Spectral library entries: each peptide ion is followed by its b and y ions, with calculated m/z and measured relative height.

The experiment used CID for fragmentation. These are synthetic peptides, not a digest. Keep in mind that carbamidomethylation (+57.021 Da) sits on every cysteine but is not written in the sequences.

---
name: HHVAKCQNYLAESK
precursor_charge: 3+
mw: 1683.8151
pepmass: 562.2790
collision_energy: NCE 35
msms:
  - [234.145, 229, "y2+"]
  - [275.125, 217, "b2+"]
  - [363.187, 24, "y3+"]
  - [367.182, 24, "b6++"]
  - [374.194, 48, "b3+"]
  - [431.211, 24, "b7++"]
  - [434.225, 72, "y4+"]
  - [445.231, 72, "b4+"]
  - [476.740, 12, "y8++"]
  - [488.233, 48, "b8++"]
  - [547.309, 205, "y5+"]
  - [556.756, 96, "y9++"]
  - [573.326, 24, "b5+"]
  - [620.803, 96, "y10++"]
  - [626.306, 72, "b10++"]
  - [656.322, 241, "y11++"]
  - [661.825, 96, "b11++"]
  - [705.856, 1000, "y12++"]
  - [710.372, 72, "y6+"]
  - [726.346, 711, "b12++"]
  - [733.356, 24, "b6+"]
  - [769.862, 96, "b13++"]
  - [774.385, 434, "y13++"]
  - [824.415, 72, "y7+"]
  - [952.473, 24, "y8+"]
  - [1112.504, 36, "y9+"]

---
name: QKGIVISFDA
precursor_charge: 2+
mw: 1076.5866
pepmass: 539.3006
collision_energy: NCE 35
msms:
  - [205.082, 180, "y2+"]
  - [257.161, 10, "b2+"]
  - [352.150, 100, "y3+"]
  - [427.266, 140, "b4+"]
  - [437.263, 90, "b8++"]
  - [439.182, 670, "y4+"]
  - [475.271, 20, "y9++"]
  - [494.777, 1000, "b9++"]
  - [526.335, 170, "b5+"]
  - [552.266, 240, "y5+"]
  - [639.419, 530, "b6+"]
  - [651.335, 240, "y6+"]
  - [726.451, 130, "b7+"]
  - [821.440, 50, "y8+"]
  - [873.519, 260, "b8+"]

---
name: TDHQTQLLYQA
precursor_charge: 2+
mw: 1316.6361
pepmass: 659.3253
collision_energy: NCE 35
msms:
  - [218.114, 80, "y2+"]
  - [292.127, 230, "b5++"]
  - [381.177, 240, "y3+"]
  - [412.698, 20, "b7++"]
  - [469.241, 50, "b8++"]
  - [494.261, 210, "y4+"]
  - [551.288, 230, "y9++"]
  - [583.247, 30, "b5+"]
  - [607.345, 130, "y5+"]
  - [608.801, 40, "y10++"]
  - [614.801, 1000, "b10++"]
  - [711.306, 140, "b6+"]
  - [735.404, 30, "y6+"]
  - [824.390, 260, "b7+"]
  - [836.451, 10, "y7+"]
  - [937.474, 660, "b8+"]
  - [1100.537, 350, "b9+"]
  - [1101.569, 190, "y9+"]

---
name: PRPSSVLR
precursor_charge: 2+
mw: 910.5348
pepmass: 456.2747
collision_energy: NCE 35
msms:
  - [175.119, 727, "y1+"]
  - [254.161, 164, "b2+"]
  - [281.171, 18, "y5++"]
  - [288.203, 55, "y2+"]
  - [312.677, 73, "b6++"]
  - [329.698, 164, "y6++"]
  - [351.214, 36, "b3+"]
  - [369.219, 127, "b7++"]
  - [387.271, 36, "y3+"]
  - [438.246, 327, "b4+"]
  - [474.303, 55, "y4+"]
  - [525.278, 91, "b5+"]
  - [561.336, 73, "y5+"]
  - [624.346, 509, "b6+"]
  - [658.388, 436, "y6+"]
  - [737.430, 1000, "b7+"]

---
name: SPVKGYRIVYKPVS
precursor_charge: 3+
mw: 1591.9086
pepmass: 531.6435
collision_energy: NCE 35
msms:
  - [185.092, 94, "b2+"]
  - [284.160, 187, "b3+"]
  - [302.171, 187, "y3+"]
  - [394.724, 125, "b7++"]
  - [412.255, 94, "b4+"]
  - [451.266, 62, "b8++"]
  - [469.277, 31, "b5+"]
  - [481.295, 250, "y8++"]
  - [500.801, 125, "b9++"]
  - [562.827, 31, "y9++"]
  - [582.332, 219, "b10++"]
  - [591.338, 1000, "y10++"]
  - [593.329, 62, "y5+"]
  - [646.380, 656, "b11++"]
  - [655.385, 906, "y11++"]
  - [692.398, 31, "y6+"]
  - [694.906, 62, "b12++"]
  - [704.919, 437, "y12++"]
  - [744.440, 62, "b13++"]
  - [753.446, 94, "y13++"]
  - [805.482, 31, "y7+"]
  - [1000.594, 62, "b9+"]
  - [1163.657, 31, "b10+"]

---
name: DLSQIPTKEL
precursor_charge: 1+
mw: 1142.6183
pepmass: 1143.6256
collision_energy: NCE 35
msms:
  - [389.239, 50, "y3+"]
  - [444.209, 30, "b4+"]
  - [490.287, 20, "y4+"]
  - [557.293, 90, "b5+"]
  - [587.340, 1000, "y5+"]
  - [700.424, 120, "y6+"]
  - [755.393, 10, "b7+"]
  - [828.483, 20, "y7+"]
  - [883.488, 20, "b8+"]
  - [915.515, 110, "y8+"]
  - [1012.531, 450, "b9+"]
  - [1028.599, 230, "y9+"]

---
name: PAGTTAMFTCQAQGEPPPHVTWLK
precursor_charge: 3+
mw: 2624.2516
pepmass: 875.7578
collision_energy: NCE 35
msms:
  - [327.166, 20, "b4+"]
  - [392.229, 40, "y6++"]
  - [428.214, 20, "b5+"]
  - [440.756, 20, "y7++"]
  - [446.276, 40, "y3+"]
  - [489.282, 130, "y8++"]
  - [499.251, 70, "b6+"]
  - [537.808, 790, "y9++"]
  - [547.324, 60, "y4+"]
  - [602.330, 20, "y10++"]
  - [630.292, 120, "b7+"]
  - [630.840, 50, "y11++"]
  - [646.392, 60, "y5+"]
  - [694.870, 30, "y12++"]
  - [730.388, 80, "y13++"]
  - [777.360, 130, "b8+"]
  - [783.451, 90, "y6+"]
  - [794.418, 80, "y14++"]
  - [880.504, 50, "y7+"]
  - [924.957, 70, "y16++"]
  - [977.557, 120, "y8+"]
  - [990.441, 30, "b19++"]
  - [998.491, 190, "y17++"]
  - [1038.438, 30, "b10+"]
  - [1039.975, 80, "b20++"]
  - [1064.011, 210, "y18++"]
  - [1074.609, 1000, "y9+"]
  - [1090.499, 60, "b21++"]
  - [1099.530, 200, "y19++"]
  - [1150.054, 100, "y20++"]
  - [1166.497, 60, "b11+"]
  - [1183.538, 50, "b22++"]
  - [1200.577, 20, "y21++"]
  - [1203.652, 40, "y10+"]
  - [1229.088, 330, "y22++"]
  - [1237.534, 70, "b12+"]
  - [1240.080, 110, "b23++"]
  - [1260.674, 160, "y11+"]
  - [1264.607, 90, "y23++"]
  - [1365.593, 40, "b13+"]
  - [1388.732, 30, "y12+"]
  - [1459.769, 10, "y13+"]
  - [1551.657, 240, "b15+"]

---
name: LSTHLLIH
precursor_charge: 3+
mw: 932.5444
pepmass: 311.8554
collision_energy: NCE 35
msms:
  - [156.077, 50, "y1+"]
  - [201.123, 40, "b2+"]
  - [220.119, 10, "b4++"]
  - [248.168, 20, "y4++"]
  - [269.161, 20, "y2+"]
  - [316.698, 30, "y5++"]
  - [367.221, 260, "y6++"]
  - [382.245, 90, "y3+"]
  - [410.737, 1000, "y7++"]
  - [439.230, 10, "b4+"]
  - [495.329, 20, "y4+"]

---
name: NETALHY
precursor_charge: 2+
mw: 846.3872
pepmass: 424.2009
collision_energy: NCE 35
msms:
  - [182.081, 90, "y1+"]
  - [244.093, 480, "b2+"]
  - [319.140, 80, "y2+"]
  - [333.664, 40, "b6++"]
  - [345.140, 70, "b3+"]
  - [367.179, 30, "y6++"]
  - [416.178, 990, "b4+"]
  - [432.224, 80, "y3+"]
  - [503.261, 220, "y4+"]
  - [529.262, 20, "b5+"]
  - [604.309, 1000, "y5+"]
  - [666.321, 70, "b6+"]
  - [733.352, 20, "y6+"]

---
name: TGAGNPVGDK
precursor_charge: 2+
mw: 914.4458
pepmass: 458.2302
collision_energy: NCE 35
msms:
  - [147.113, 40, "y1+"]
  - [159.076, 380, "b2+"]
  - [230.114, 280, "b3+"]
  - [262.140, 30, "y2+"]
  - [287.135, 60, "b4+"]
  - [315.166, 30, "y6++"]
  - [319.161, 350, "y3+"]
  - [343.677, 20, "y7++"]
  - [379.196, 440, "y8++"]
  - [401.178, 210, "b5+"]
  - [407.706, 230, "y9++"]
  - [418.230, 40, "y4+"]
  - [498.231, 20, "b6+"]
  - [515.282, 750, "y5+"]
  - [597.299, 120, "b7+"]
  - [629.325, 230, "y6+"]
  - [686.347, 1000, "y7+"]
  - [757.384, 690, "y8+"]
  - [769.348, 90, "b9+"]
  - [814.405, 200, "y9+"]